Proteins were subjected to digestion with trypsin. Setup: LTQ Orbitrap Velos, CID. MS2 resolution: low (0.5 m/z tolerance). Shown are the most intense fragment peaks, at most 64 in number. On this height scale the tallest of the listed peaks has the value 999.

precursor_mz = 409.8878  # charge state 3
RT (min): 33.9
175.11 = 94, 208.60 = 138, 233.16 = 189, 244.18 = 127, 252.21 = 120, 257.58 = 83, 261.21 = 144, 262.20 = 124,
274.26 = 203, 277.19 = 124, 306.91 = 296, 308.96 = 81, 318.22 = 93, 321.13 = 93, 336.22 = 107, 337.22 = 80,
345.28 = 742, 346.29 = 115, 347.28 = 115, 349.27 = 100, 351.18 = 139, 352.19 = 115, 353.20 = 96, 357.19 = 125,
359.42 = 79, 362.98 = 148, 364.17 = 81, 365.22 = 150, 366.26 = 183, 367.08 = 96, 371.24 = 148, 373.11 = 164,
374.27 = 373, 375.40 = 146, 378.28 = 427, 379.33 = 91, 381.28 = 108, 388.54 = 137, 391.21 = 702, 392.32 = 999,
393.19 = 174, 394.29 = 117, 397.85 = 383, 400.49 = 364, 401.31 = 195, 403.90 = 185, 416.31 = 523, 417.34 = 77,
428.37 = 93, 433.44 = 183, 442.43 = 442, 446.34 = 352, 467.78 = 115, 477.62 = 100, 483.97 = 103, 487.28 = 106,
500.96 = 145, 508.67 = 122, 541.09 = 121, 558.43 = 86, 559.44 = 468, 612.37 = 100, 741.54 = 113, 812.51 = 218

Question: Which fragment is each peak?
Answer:
y1	175.11
b2	261.21
y2	274.26
b5^2	306.91
y6^2	308.96
y3	345.28
y7^2	366.26
b6^2	371.24
b7-18^2	397.85
y4	416.31
y4 13C	417.34
b8^2	442.43
y5	487.28
y10^2	541.09
b5	612.37
b7 or y8-18	812.51

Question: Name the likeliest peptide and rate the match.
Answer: FLHVDEAAAVR 99%

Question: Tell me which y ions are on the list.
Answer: y1, y2, y3, y4, y5, y6, y7 and y10.

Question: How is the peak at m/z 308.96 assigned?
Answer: The signal at m/z 308.96 corresponds to y6^2, namely the last 6 residues (EAAAVR), charge 2+.